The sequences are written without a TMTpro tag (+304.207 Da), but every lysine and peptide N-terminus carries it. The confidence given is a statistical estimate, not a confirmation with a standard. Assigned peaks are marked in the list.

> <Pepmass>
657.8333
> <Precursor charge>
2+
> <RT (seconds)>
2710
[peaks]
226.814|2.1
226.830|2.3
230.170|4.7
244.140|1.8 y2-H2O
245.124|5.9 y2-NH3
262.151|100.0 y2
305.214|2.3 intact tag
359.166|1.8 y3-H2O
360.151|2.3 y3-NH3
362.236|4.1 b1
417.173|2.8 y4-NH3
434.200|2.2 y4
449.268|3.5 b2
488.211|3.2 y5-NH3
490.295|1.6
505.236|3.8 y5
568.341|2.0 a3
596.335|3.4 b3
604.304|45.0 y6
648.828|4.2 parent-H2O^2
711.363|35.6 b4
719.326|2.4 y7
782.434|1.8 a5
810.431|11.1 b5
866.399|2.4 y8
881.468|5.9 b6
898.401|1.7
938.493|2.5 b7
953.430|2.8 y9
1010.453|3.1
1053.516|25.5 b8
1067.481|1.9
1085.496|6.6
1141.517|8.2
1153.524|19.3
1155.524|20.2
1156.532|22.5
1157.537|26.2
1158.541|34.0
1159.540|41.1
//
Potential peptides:
1) GSFDVAGDSR (0.99)
Mods: only the fixed ones
Elemental formula: C49[13C]7H88N14[15N]2O20
Theoretical neutral mass: 1313.6536 Da
Error: -1.2 ppm
Matched intensity: 59%
Bonds covered: 8 of 9
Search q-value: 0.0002

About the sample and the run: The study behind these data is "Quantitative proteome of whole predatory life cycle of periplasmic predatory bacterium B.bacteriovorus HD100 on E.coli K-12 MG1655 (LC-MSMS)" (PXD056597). The biological source of the sample is Bdellovibrio bacteriovorus HD100. Conditions of this sample: strain: HD100 and K-12 MG1655; material: cell pellet; genotype: wild type; medium: Ca/HEPES buffer. The protease here was trypsin. Instrument for these spectra: Orbitrap Fusion Lumos.